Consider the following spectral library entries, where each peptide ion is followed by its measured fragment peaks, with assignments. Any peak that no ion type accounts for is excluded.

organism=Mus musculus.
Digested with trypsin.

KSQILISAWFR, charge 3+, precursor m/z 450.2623
<pre>
mz:120.0810 int:126 = imm. F
mz:131.0814 int:120 = internal SA-CO
mz:158.0924 int:51 = y1-NH3
mz:159.0768 int:61 = internal SA
mz:159.0921 int:258 = imm. W
mz:175.1190 int:234 = y1
mz:183.1125 int:28 = internal IS-H2O
mz:199.1807 int:49 = internal IL-CO
mz:201.1234 int:43 = internal IS
mz:216.0979 int:105 = internal SQ
mz:216.1349 int:25 = b2
mz:227.1758 int:27 = internal IL
mz:242.1503 int:36 = internal QI
mz:246.1236 int:76 = y3-NH3^2
mz:258.1227 int:35 = internal AW
mz:305.1604 int:145 = y2-NH3
mz:322.1870 int:194 = y2
mz:326.1821 int:31 = b3-H2O
mz:329.1819 int:136 = internal SQI
mz:344.1926 int:87 = b3
mz:345.1544 int:56 = internal SAW
mz:355.2334 int:33 = internal QIL
mz:412.2550 int:24 = b8-H2O^2
mz:429.2829 int:72 = a4
mz:439.2666 int:70 = b4-H2O
mz:440.2509 int:55 = b4-NH3
mz:457.2766 int:421 = b4
mz:491.2399 int:64 = y3-NH3
mz:508.2665 int:429 = y3
mz:542.3657 int:151 = a5
mz:552.3514 int:82 = b5-H2O
mz:553.3380 int:55 = b5-NH3
mz:570.3606 int:469 = b5
mz:579.3030 int:306 = y4
mz:648.3240 int:35 = y5-H2O
mz:666.3348 int:1000 = y5
mz:683.4433 int:81 = b6
mz:761.4037 int:22 = y6-H2O
mz:779.4194 int:262 = y6
</pre>
Match confidence: very high

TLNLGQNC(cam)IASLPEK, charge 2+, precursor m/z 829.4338
<pre>
mz:101.0713 int:89 = imm. Q
mz:129.1023 int:240 = y1-H2O
mz:130.0863 int:77 = y1-NH3
mz:147.1127 int:211 = y1
mz:183.1129 int:59 = internal SL-H2O
mz:186.0874 int:37 = internal GQ
mz:187.1440 int:681 = a2
mz:197.1283 int:46 = b2-H2O
mz:199.1078 int:64 = internal PE-CO
mz:200.1393 int:336 = internal LN-CO
mz:201.1232 int:38 = internal SL
mz:215.1390 int:426 = b2
mz:227.1019 int:161 = internal PE
mz:228.1342 int:240 = internal LN
mz:258.1452 int:71 = y2-H2O
mz:276.1574 int:56 = y2
mz:301.1875 int:36 = a3
mz:311.1712 int:59 = b3-H2O
mz:329.1818 int:582 = b3
mz:355.1968 int:53 = y3-H2O
mz:373.2079 int:1000 = y3
mz:388.1632 int:42 = internal NC(cam)I
mz:414.2712 int:46 = a4
mz:442.2660 int:111 = b4
mz:486.2919 int:139 = y4
mz:573.3265 int:183 = y5
mz:644.3662 int:207 = y6
mz:757.4390 int:73 = y7
mz:917.4762 int:98 = y8
mz:1031.5178 int:135 = y9
mz:1032.5239 int:141 = y9 13C
mz:1159.5795 int:95 = y10
mz:1216.5988 int:315 = y11
mz:1217.5980 int:361 = y11 13C
mz:1329.6790 int:59 = y12
mz:1330.6859 int:83 = y12 13C
mz:1443.7200 int:41 = y13
mz:1444.7275 int:64 = y13 13C
</pre>
Match confidence: very high

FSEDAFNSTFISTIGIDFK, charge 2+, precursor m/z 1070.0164
<pre>
mz:102.0552 int:60 = imm. E
mz:120.0809 int:731 = imm. F
mz:129.1023 int:163 = y1-H2O
mz:130.0866 int:81 = y1-NH3
mz:147.1128 int:178 = y1
mz:191.1175 int:65 = internal AF-CO
mz:199.0710 int:73 = internal SE-H2O
mz:207.1124 int:184 = a2
mz:217.0796 int:81 = internal SE
mz:219.1123 int:97 = internal AF
mz:235.1076 int:259 = b2
mz:245.0762 int:70 = internal ED
mz:262.1181 int:76 = internal FN
mz:286.1404 int:98 = internal GID
mz:294.1808 int:537 = y2
mz:314.0974 int:63 = internal SED-H2O
mz:316.1125 int:112 = internal EDA
mz:332.1087 int:313 = internal SED
mz:334.1393 int:160 = internal DAF
mz:346.1390 int:166 = b3-H2O
mz:364.1543 int:64 = b3
mz:403.1467 int:283 = internal SEDA
mz:409.2077 int:501 = y3
mz:449.2400 int:77 = internal STFI
mz:461.1640 int:94 = b4-H2O
mz:479.1765 int:272 = b4
mz:522.2174 int:169 = a5
mz:522.2902 int:108 = y4
mz:532.2024 int:258 = b5-H2O
mz:550.2134 int:274 = b5
mz:579.3136 int:1000 = y5
mz:669.2879 int:69 = a6
mz:679.2677 int:87 = b6-H2O
mz:692.3977 int:327 = y6
mz:697.2800 int:86 = b6
mz:793.4467 int:312 = y7
mz:880.4785 int:837 = y8
mz:993.5623 int:418 = y9
mz:1140.6270 int:403 = y10
mz:1241.6750 int:333 = y11
mz:1328.7109 int:405 = y12
mz:1425.7352 int:76 = y13-NH3
mz:1442.7515 int:413 = y13
mz:1589.8174 int:242 = y14
mz:1660.8506 int:64 = y15
</pre>
Match confidence: very high

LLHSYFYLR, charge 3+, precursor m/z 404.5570
<pre>
mz:110.0715 int:392 = imm. H
mz:120.0809 int:1000 = imm. F
mz:136.0756 int:767 = imm. Y
mz:158.0921 int:61 = y1-NH3
mz:175.1188 int:448 = y1
mz:199.1802 int:50 = a2
mz:207.0875 int:59 = internal HS-H2O
mz:223.1549 int:64 = internal LH-CO
mz:225.0979 int:107 = internal HS
mz:249.1592 int:85 = internal YL-CO
mz:251.1499 int:237 = internal LH
mz:271.1766 int:102 = y2-NH3
mz:277.1548 int:47 = internal YL
mz:288.2026 int:502 = y2
mz:338.1809 int:54 = internal LHS
mz:364.2333 int:125 = b3
mz:433.2548 int:97 = b4-H2O
mz:434.2402 int:53 = y3-NH3
mz:451.2656 int:870 = b4
mz:484.2419 int:102 = y7-H2O^2
mz:493.2474 int:137 = y7^2
mz:501.2437 int:42 = internal LHSY
mz:540.7853 int:37 = y8-H2O^2
mz:586.3340 int:40 = a5
mz:596.3171 int:105 = b5-H2O
mz:598.3334 int:261 = y4
mz:614.3286 int:63 = b5
mz:761.3969 int:122 = b6
mz:848.4297 int:301 = y6
</pre>
Match confidence: very high